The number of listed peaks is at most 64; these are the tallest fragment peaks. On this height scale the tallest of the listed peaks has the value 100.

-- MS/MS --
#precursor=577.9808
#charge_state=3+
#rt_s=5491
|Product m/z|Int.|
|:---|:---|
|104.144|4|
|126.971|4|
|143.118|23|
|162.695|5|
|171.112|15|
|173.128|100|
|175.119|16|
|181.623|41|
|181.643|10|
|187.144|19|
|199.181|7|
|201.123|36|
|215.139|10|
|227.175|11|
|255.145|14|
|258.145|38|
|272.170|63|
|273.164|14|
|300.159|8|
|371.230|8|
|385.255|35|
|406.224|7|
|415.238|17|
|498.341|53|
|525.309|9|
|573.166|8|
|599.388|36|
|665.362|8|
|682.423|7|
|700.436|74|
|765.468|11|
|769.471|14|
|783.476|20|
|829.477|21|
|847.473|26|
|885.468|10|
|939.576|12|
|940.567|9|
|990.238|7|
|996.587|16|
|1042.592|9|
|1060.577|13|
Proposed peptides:
1. SLGLETAGGVM(ox)TTLIPR, firm
Modifications: oxidation on M11; Mass error: -1.8 ppm; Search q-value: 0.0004; Observed mass: 1730.921 Da; Residues whose order the peaks leave open: S1-L2, E5-A7, G8-V10
Fragment annotation: a2 173.13, y6 700.44, y2 272.17, y4 498.34, b3 258.15, y5 599.39, b2 201.12, y3 385.26, y7 847.47, int LG-CO 143.12, y7-CH4SO 783.48, int TL-CO 187.14, y7-H2O^2 415.24, y1 175.12, y10-CH4SO 996.59, int LG 171.11, y2-NH3 255.15, y10 1060.58, int LI 227.18, b10 885.47, int TL 215.14, b4 371.23, y6-H2O 682.42, int LI-CO 199.18

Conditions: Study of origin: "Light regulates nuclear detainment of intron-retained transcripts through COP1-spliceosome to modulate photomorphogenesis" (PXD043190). The sample derives from Arabidopsis thaliana. The sample: genotype: DCS2 overexpression (YFP tag); treatment: immunoprecipitation bait DCS2 (YFP tag). Digest: trypsin. The instrument was Orbitrap Fusion, and the fragmentation method was HCD.